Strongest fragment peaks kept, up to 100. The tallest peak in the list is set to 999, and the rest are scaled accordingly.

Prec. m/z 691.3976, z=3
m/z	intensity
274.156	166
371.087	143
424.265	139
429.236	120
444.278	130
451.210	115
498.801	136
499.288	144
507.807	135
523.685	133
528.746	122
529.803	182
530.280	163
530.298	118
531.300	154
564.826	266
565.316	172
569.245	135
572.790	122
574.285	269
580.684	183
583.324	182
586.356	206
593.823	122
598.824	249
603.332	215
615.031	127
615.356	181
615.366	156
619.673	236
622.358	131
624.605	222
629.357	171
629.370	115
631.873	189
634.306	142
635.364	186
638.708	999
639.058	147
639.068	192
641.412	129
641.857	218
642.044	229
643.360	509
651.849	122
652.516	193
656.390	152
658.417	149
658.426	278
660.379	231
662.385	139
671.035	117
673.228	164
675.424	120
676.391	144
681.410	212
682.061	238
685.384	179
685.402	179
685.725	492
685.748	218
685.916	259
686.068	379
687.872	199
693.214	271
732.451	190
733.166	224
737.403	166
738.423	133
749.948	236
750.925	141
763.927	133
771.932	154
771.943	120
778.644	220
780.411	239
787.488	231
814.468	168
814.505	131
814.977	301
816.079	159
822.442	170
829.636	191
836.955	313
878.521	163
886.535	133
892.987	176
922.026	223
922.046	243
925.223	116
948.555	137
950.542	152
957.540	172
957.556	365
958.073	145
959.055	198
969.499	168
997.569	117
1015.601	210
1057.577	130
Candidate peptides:
1. SAASKEKKLDQVEKELLR [99%]
Mods: none
Chemical formula: C89H158N26O30
Calculated mass: 2071.1637 Da
Mass error: +3.5 ppm
Explained intensity: 33%
From protein: ATP synthase peripheral stalk subunit OSCP, mitochondrial (Atp5po, Q9DB20)
Position in protein: 47-64
Observed mass: 2071.171 Da
Order taken from the database: K8-L9, E15-L16, L17-R18
Peak identities: 498.80 y8-H2O++, 499.29 y8-NH3++, 507.81 y8++, 529.80 b10++, 565.32 y9++, 574.29 b6, 593.82 b11++, 615.03 y15+++, 615.37 y15+++ isotope, 638.71 y16+++, 643.36 b12++, 658.43 y5, 662.39 y17+++, 685.38 precursor-H2O+++, 685.73 precursor-NH3+++, 685.92 y11++, 749.95 y12++, 771.93 b14++, 814.47 y13++, 814.98 y13++ isotope, 878.52 y14++, 886.54 y7, 892.99 b16++, 922.03 y15++, 948.56 y16-H2O++, 957.56 y16++, 997.57 y8-NH3

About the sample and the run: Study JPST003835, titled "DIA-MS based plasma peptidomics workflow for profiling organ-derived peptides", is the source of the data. The sample derives from Mus musculus. Sample preparation did not include digestion with a protease. Instrument: timsTOF HT.